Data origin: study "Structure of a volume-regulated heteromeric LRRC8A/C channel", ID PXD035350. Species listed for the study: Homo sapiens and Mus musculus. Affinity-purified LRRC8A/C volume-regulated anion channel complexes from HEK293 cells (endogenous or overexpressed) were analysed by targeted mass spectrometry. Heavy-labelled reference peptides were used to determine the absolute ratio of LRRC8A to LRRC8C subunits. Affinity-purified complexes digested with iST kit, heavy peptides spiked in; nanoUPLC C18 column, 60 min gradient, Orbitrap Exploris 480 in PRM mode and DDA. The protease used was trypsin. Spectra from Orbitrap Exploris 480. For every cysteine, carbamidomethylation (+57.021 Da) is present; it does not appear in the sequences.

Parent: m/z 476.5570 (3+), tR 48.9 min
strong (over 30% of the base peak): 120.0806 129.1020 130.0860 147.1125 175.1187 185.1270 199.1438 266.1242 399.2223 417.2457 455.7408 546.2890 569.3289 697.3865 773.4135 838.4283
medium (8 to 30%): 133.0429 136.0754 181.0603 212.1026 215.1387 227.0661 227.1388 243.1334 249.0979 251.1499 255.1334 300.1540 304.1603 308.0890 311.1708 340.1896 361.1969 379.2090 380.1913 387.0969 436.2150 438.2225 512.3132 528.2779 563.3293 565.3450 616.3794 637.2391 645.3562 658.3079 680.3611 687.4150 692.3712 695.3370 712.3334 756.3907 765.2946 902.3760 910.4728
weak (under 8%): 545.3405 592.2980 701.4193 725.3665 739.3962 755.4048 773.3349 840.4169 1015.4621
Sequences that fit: {"EDCIHQVELER": 0.99}
Modifications: only the fixed ones | Chemical formula: C58H94N18O22S | Matched intensity: 28% | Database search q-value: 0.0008 | Protein match: Centrosomal protein of 120 kDa (CEP120, Q8N960) | Location: 760-770 | Organism: Homo sapiens
Explained peaks: 133.04: immonium C(cam), 175.12: y1, 227.07: b2-H2O, 304.16: y2, 379.21: int IHQ, 387.10: b3-H2O, 417.25: y3, 455.74: y7^2, 528.28: y4-H2O, 546.29: y4, 592.30: y9^2, 637.24: b5-H2O, 645.36: y5, 755.40: y6-H2O, 756.39: y6-NH3, 765.29: b6-H2O, 773.41: y6, 910.47: y7